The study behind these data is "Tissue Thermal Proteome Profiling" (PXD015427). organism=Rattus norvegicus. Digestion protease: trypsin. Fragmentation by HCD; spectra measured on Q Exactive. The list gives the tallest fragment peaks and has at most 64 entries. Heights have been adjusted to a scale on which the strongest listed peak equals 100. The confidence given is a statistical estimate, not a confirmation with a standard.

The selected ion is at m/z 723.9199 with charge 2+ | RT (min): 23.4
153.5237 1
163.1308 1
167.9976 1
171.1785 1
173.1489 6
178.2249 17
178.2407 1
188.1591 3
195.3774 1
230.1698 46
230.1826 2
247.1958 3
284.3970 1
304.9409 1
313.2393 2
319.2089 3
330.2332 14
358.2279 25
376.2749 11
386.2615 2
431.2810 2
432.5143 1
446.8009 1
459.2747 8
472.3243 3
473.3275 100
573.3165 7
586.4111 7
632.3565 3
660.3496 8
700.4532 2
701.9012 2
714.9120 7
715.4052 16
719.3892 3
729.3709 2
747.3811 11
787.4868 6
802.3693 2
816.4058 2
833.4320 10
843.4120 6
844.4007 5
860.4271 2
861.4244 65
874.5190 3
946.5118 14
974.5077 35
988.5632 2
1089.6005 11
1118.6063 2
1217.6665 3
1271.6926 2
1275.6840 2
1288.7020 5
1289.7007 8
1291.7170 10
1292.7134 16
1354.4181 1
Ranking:
1) [TMT6plex]-QTNSSNIPK[TMT6plex] (prob. 99%)
Modified residues: a TMT 6/10/11-plex tag on the N-terminus and a TMT 6/10/11-plex tag on K9
Calculated monoisotopic mass: 1445.8244 Da
Error: +0.6 ppm
Explained intensity: 80%
Cleavages seen: 8 of 8
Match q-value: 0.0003
Protein: Thioredoxin domain-containing protein 2 (Txndc2, Q5XHX6)
Organism: Rattus norvegicus
Measured neutral mass: 1445.825 Da
Peak identities:
376.2749 → y1
473.3275 → y2
586.4111 → y3
700.4532 → y4
787.4868 → y5
874.5190 → y6
988.5632 → y7
1089.6005 → y8
358.2279 → b1
459.2747 → b2
573.3165 → b3
660.3496 → b4
747.3811 → b5
861.4244 → b6
974.5077 → b7
729.3709 → b5-H2O
843.4120 → b6-H2O
844.4007 → b6-NH3
330.2332 → a1
431.2810 → a2
632.3565 → a4
719.3892 → a5
833.4320 → a6
946.5118 → a7
714.9120 → parent-H2O²⁺
715.4052 → parent-NH3²⁺
230.1698 → whole tag